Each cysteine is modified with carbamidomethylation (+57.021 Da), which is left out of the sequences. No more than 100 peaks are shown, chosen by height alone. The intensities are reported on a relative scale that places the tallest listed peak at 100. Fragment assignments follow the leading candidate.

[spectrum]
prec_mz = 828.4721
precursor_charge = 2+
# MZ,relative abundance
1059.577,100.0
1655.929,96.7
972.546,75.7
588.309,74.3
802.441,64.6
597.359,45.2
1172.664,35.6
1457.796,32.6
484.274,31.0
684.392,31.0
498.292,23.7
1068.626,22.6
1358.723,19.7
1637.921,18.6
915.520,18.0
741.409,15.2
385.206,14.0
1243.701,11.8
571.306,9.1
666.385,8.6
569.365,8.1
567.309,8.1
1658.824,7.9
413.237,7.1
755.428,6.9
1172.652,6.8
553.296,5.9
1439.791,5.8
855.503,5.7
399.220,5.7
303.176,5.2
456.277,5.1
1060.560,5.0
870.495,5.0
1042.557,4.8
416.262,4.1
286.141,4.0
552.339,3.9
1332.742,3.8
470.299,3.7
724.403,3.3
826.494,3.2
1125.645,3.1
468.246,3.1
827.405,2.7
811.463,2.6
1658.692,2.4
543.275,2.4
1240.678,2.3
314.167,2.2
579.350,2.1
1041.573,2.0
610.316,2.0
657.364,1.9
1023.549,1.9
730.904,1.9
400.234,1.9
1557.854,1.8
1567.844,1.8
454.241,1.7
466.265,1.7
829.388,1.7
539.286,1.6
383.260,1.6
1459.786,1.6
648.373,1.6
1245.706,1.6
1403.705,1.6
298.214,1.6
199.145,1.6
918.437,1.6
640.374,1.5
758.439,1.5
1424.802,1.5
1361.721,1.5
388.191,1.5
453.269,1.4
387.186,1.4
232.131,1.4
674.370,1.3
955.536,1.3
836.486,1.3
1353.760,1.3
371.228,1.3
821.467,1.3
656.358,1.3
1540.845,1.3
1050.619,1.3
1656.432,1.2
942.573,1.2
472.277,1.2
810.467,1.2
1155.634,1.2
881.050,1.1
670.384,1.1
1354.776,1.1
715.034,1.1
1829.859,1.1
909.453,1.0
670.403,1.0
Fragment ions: 303.176 y3+; 416.262 y4+; 588.309 y6+; 802.441 y7+; 915.520 y8+; 972.546 y9+; 1059.577 y10+; 1172.664 y11+; 1243.701 y12+; 1358.723 y13+; 1457.796 y14+; 199.145 b2+; 298.214 b3+; 413.237 b4+; 484.274 b5+; 597.359 b6+; 684.392 b7+; 741.409 b8+; 1068.626 b10+; 1125.645 b11+; 1240.678 b12+; 1353.760 b13+; 1424.802 b14+; 1041.573 y10-H2O+; 1042.557 y10-NH3+; 1155.634 y11-NH3+; 1439.791 y14-H2O+; 466.265 b5-H2O+; 579.350 b6-H2O+; 666.385 b7-H2O+; 836.486 b9-H2O+; 1050.619 b10-H2O+; 569.365 a6+; 1655.929 precursor+; 286.141 internal-VDA; 371.228 internal-LSGL; 385.206 internal-VVDA; 387.186 internal-K(hib)GD; 472.277 internal-SGLK(hib)
Ranked matches:
#1 VVVDALSGLK(hib)GDLAGR: 0.90
Formula: C72H126N20O24
Precursor mass error: +2.6 ppm
Intensity explained: 79%
Backbone bonds with an ion: 13 of 15
Source protein: Creatine kinase U-type, mitochondrial (Ckmt1, P30275)
Protein's organism: Mus musculus
Order not shown by the fragments: G15-R16

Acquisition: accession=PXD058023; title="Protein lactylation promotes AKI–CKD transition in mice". organism=Mus musculus. Recorded for this sample: material: kidney. Digestion of the proteins employed trypsin. Run on timsTOF Pro. Fragment m/z values are singly charged equivalents where a charge could be assigned, and as recorded otherwise.